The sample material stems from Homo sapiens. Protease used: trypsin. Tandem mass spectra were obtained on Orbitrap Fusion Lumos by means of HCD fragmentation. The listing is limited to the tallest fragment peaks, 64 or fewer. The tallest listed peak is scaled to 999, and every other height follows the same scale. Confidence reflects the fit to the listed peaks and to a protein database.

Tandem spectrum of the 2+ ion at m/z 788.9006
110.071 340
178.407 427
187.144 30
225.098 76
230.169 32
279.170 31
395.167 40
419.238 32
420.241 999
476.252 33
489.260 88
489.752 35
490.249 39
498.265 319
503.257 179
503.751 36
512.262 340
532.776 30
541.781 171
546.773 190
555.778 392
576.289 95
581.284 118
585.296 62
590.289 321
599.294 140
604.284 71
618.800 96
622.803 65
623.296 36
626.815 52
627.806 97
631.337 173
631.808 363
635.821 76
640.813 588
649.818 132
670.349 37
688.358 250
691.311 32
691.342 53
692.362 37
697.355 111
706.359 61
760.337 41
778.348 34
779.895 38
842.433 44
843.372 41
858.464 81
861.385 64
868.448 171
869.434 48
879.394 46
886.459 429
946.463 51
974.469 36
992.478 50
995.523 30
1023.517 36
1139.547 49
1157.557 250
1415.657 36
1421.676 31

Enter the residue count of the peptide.
Its length is 12 residues.

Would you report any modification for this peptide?
Yes, the peptide has a TMTpro tag on the N-terminus.

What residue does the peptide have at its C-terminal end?
Phenylalanine, written F.

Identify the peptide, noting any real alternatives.
[+304.2071]-DPNGPTHSSTLF (confidence 99%)

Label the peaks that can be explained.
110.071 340 immonium H
178.407 427 ?
187.144 30 ?
225.098 76 int. HS
230.169 32 ?
279.170 31 y2
395.167 40 ?
419.238 32 ?
420.241 999 b1
476.252 33 ?
489.260 88 ?
489.752 35 ?
490.249 39 ?
498.265 319 ?
503.257 179 b7-H2O²⁺
503.751 36 b7-NH3²⁺
512.262 340 b7²⁺
532.776 30 ?
541.781 171 ?
546.773 190 b8-H2O²⁺
555.778 392 b8²⁺
576.289 95 ?
581.284 118 ?
585.296 62 ?
590.289 321 b9-H2O²⁺
599.294 140 b9²⁺
604.284 71 int. PNGPTH
618.800 96 ?
622.803 65 ?
623.296 36 ?
626.815 52 ?
627.806 97 ?
631.337 173 b3
631.808 363 ?
635.821 76 ?
640.813 588 b10-H2O²⁺
649.818 132 b10²⁺
670.349 37 b4-H2O
688.358 250 b4
691.311 32 ?
691.342 53 y6
692.362 37 ?
697.355 111 b11-H2O²⁺
706.359 61 b11²⁺
760.337 41 ?
778.348 34 ?
779.895 38 precursor-H2O²⁺
842.433 44 ?
843.372 41 ?
858.464 81 a6
861.385 64 ?
868.448 171 b6-H2O
869.434 48 b6-NH3
879.394 46 ?
886.459 429 b6
946.463 51 y9
974.469 36 ?
992.478 50 ?
995.523 30 a7
1023.517 36 b7
1139.547 49 y11-H2O
1157.557 250 y11
1415.657 36 ?
1421.676 31 ?

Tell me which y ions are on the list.
y2, y6, y9 and y11.

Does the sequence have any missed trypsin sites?
Missed cleavages: none.